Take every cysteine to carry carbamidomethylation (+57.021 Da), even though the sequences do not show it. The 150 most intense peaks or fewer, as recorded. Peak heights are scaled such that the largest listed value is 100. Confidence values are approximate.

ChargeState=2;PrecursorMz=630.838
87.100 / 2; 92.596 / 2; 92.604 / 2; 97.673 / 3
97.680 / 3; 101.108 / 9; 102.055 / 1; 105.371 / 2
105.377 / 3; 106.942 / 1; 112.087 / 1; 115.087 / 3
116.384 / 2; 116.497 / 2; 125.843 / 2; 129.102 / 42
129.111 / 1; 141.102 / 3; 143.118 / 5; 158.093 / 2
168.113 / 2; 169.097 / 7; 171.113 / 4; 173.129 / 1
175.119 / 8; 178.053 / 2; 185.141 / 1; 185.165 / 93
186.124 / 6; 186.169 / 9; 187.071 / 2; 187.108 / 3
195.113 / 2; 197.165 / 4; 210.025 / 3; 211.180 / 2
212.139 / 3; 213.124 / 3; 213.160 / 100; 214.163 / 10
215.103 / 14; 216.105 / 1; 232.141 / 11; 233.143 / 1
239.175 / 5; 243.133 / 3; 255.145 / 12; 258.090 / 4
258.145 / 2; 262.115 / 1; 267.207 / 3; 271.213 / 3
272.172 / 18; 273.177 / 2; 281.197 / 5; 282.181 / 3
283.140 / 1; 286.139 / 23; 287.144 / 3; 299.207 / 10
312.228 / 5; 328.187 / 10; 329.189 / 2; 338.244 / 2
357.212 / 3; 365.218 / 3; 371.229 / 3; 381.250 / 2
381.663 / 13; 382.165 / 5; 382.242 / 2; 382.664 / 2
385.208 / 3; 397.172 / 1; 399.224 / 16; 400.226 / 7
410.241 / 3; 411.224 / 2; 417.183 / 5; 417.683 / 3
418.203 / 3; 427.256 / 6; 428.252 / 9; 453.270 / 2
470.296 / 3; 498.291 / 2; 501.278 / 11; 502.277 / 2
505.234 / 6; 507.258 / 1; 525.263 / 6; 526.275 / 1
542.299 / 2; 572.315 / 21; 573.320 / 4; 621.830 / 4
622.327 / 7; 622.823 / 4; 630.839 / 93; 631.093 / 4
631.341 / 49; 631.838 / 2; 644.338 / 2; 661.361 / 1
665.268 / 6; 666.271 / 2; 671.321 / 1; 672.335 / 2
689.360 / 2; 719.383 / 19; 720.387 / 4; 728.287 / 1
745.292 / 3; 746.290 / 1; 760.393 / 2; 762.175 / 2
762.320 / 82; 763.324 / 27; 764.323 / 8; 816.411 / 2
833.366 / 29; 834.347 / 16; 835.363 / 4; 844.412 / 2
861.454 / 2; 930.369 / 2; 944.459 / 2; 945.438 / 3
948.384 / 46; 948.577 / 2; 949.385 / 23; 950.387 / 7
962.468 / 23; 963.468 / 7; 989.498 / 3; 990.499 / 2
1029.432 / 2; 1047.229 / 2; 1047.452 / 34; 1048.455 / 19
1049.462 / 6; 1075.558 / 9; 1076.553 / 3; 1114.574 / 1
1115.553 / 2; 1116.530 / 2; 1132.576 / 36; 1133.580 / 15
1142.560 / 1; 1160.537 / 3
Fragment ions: a1 (101.108); Imm-E (102.055); Imm-R-NH3 (112.087); y1-NH3 (158.093); b2-H2O (168.113); b2-NH3 (169.097); y1 (175.119); b2 (186.124); y2-NH3 (255.145); a3 (271.213); y2 (272.172); y2 iso1 (273.177); b3-H2O (281.197); b3-NH3 (282.181); b3 (299.207); b4-H2O (410.241); b4-NH3 (411.224); b4 (428.252); y4 (501.278); y4 iso1 (502.277); b5-NH3 (525.263); b5 (542.299); y5 (572.315); y5 iso1 (573.320); p-H2O 2+ (621.830); p-NH3 2+ (622.327); p-NH3 2+ iso1 (622.823); p 2+ (630.839); p 2+ iso1 (631.341); p 2+ iso2 (631.838); b6-NH3 (672.335); b6 (689.360); y6 (719.383); y6 iso1 (720.387); b7 (760.393); b8-NH3 (844.412); b8 (861.454); y8-H2O (944.459); y8-NH3 (945.438); y8 (962.468); y8 iso1 (963.468); b9 (989.498); b9 iso1 (990.499); y9 (1075.558); y9 iso1 (1076.553); y10-H2O (1114.574); y10-NH3 (1115.553); y10 (1132.576); y10 iso1 (1133.580)
Sequences that fit: {"KGLENFATQPR": "99%"}
Modified residues: none; Elemental formula: C55H89N17O17; Monoisotopic mass: 1259.6622 Da; Share of listed intensity explained: 35%; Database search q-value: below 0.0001; Organism: Leishmania tarentolae; Measured neutral mass: 1259.661 Da; Order not fixed by the main ion series: none
Probable co-eluting peptide: VLVDAPCSGEGR/2 at m/z 630.31, with b2 (213.160); y2 (232.141); b3 (312.228); y4 (418.203); b4 (427.256); b5 (498.291); y5 (505.234); y6 (665.268); y7 (762.320); y9 (948.384); y10 (1047.452); y11 (1160.537)

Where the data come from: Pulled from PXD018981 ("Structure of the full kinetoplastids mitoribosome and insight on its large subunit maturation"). Species listed for the study: Leishmania tarentolae and Trypanosoma cruzi cruzi. The protease used was trypsin. The instrument was Q Exactive, and the fragmentation method was HCD.